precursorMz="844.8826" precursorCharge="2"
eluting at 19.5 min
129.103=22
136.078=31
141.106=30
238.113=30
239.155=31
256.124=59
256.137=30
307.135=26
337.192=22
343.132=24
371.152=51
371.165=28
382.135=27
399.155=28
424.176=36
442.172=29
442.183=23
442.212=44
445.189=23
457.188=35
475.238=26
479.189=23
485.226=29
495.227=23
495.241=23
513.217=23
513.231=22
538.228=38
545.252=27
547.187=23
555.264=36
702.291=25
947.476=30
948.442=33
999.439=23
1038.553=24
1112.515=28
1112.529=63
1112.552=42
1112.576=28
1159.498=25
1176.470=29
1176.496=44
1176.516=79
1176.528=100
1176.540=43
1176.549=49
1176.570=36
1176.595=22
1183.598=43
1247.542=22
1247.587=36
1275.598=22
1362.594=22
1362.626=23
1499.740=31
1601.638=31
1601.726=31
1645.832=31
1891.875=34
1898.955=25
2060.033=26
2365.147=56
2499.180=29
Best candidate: APSADAPMFVM[+15.9949]GVNHE (very strong, 99%)
Modified residues: oxidation on M11
Chemical formula: C72H109N19O24S2
Monoisotopic mass: 1687.7334 Da
Mass error: +10.2 ppm
Matched intensity: 31%
From protein: Glyceraldehyde-3-phosphate dehydrogenase (GAPDH, P04406)
Position in protein: 123-138
Stretches of unproven order: A1-S3, P7-M8, F9-V10, G12-V13, N14-E16
Fragment assignments:
y3: 399.155
y5: 555.264
y6: 702.291
y8: 948.442
y10: 1176.516
y11: 1247.542
y12: 1362.594
b3: 256.124
b5: 442.183
b6: 513.231
y3-NH3: 382.135
y5-NH3: 538.228
y10-CH4SO: 1112.515
y10-NH3: 1159.498
b3-H2O: 238.113
b5-H2O: 424.176
b6-H2O: 495.227
a2: 141.106
PSAD internal: 371.152
PMFV internal: 475.238

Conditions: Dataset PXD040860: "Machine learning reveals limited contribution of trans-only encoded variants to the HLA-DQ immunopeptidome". Derived from Homo sapiens. Sample details: run type: fraction series; strain: IHW09075; material: HLA-homozygous B lymphoblastoid cells; medium: RPMI with 15% fetal bovine serum and sodium pyruvate; extract: HLA-DQ-bound peptides (SPVL3 antibody affinity eluate); fraction: RP-HPLC fraction 22. Protease digestion: not performed. The instrument used was TripleTOF 5600.